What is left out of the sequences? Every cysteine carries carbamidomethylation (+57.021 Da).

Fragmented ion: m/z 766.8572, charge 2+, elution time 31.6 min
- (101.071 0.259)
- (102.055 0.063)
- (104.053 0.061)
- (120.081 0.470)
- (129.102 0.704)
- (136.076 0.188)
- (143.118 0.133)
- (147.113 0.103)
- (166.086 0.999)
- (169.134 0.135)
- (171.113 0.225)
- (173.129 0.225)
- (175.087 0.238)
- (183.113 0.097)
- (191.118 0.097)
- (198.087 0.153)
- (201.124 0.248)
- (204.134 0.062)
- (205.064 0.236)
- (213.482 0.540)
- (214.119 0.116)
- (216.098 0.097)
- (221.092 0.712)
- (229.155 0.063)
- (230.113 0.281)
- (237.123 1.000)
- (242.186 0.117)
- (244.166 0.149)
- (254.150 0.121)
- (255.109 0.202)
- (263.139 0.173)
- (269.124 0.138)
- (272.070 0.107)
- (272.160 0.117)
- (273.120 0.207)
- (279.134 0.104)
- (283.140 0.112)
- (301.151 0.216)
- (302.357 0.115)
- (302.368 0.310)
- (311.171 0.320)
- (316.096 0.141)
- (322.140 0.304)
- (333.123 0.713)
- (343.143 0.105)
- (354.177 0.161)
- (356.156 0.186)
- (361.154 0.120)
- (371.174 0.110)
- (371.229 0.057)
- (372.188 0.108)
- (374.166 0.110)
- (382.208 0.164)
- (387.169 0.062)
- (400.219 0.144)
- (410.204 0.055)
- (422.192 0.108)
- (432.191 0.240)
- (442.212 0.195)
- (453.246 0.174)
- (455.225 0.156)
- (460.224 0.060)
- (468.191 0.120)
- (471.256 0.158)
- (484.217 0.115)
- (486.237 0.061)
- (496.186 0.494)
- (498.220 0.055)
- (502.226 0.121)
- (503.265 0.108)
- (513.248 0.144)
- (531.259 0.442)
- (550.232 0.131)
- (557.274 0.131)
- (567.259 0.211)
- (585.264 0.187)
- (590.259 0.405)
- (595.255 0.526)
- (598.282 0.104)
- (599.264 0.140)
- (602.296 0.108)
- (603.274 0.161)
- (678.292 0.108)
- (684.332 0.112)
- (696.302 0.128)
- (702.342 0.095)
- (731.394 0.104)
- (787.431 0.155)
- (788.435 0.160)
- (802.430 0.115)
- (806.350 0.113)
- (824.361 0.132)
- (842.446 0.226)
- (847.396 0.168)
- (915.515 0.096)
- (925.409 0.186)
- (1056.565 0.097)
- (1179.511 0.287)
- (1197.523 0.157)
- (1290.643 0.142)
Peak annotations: 166.086 (y1+), 237.123 (y2+), 205.064 (b2+), 333.123 (b3+), 496.186 (b4+), 595.255 (b5+), 696.302 (b6+), 824.361 (b7+), 925.409 (b8+), 1197.523 (b11+), 269.124 (b3-CH4SO+), 316.096 (b3-NH3+), 432.191 (b4-CH4SO+), 531.259 (b5-CH4SO+), 678.292 (b6-H2O+), 806.350 (b7-H2O+), 1179.511 (b11-H2O+), 468.191 (a4+), 567.259 (a5+), 254.150 (internal-TVA-H2O), 255.109 (internal-TGN-H2O), 272.160 (internal-TVA), 273.120 (internal-TGN), 372.188 (internal-GNTV), 374.166 (internal-TGNT), 101.071 (imm(Q)), 104.053 (imm(M)), 120.081 (imm(F)), 136.076 (imm(Y))
Matches:
1. M[Oxidation]GQYVTQTGNTVAF (prob. 0.99)
Modified residues: oxidation on M1
Chemical formula: C66H101N17O23S
Bonds covered: 10 of 13
Stretches of unproven order: M1-G2, G9-T11

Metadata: The sample was sourced from Legionella pneumophila. Digestion: trypsin. Tandem mass spectra were obtained on Q Exactive by means of HCD fragmentation.